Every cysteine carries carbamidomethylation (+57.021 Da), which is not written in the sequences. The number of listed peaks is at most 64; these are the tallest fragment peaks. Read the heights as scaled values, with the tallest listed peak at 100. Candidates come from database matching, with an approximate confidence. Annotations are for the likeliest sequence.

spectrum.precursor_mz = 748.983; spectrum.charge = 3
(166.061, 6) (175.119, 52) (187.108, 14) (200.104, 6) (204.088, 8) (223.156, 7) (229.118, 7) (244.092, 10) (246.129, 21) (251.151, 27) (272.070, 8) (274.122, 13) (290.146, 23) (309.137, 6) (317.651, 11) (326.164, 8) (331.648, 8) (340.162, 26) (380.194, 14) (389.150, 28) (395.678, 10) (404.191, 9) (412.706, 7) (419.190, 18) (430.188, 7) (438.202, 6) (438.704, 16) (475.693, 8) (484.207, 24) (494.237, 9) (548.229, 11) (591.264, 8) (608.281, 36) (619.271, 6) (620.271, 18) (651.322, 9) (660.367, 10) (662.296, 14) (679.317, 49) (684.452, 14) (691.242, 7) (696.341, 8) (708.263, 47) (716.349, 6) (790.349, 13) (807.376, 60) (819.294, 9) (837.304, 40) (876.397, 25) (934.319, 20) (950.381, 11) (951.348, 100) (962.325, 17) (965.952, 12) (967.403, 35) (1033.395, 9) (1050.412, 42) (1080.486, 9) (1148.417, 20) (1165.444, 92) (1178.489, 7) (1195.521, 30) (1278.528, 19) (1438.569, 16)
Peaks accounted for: 175.12 is y1, 290.15 is y2, 419.19 is y3, 548.23 is y4, 708.26 is y5, 837.30 is y6, 951.35 is y7, 1050.41 is y8, 1165.44 is y9, 1278.53 is y10, 1438.57 is y11, 251.15 is b2, 380.19 is b3, 494.24 is b4, 608.28 is b5, 679.32 is b6, 340.16 is b6^2+, 807.38 is b7, 404.19 is b7^2+, 967.40 is b8, 484.21 is b8^2+, 1080.49 is b9, 1195.52 is b10, 691.24 is y5-17, 819.29 is y6-18, 934.32 is y7-17, 1033.40 is y8-17, 1148.42 is y9-17, 662.30 is b6-17, 331.65 is b6-17^2+, 790.35 is b7-17, 395.68 is b7-17^2+, 950.38 is b8-17, 475.69 is b8-17^2+, 1178.49 is b10-17, 223.16 is a2, 651.32 is a6, 200.10 is int(AQ), 229.12 is int(ID), 244.09 is int(EN), 246.13 is int(CI-28), 274.12 is int(CI), 389.15 is int(CID)
Hits:
* LHENNAQCIDVNECEEDR - 0.99
Elemental formula: C87H137N29O37S2; Observed mass: 2243.927 Da; Order not fixed by the main ion series: L1-H2

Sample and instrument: The protein sample was treated with trypsin for digestion. Instrument for these spectra: Q Exactive HF.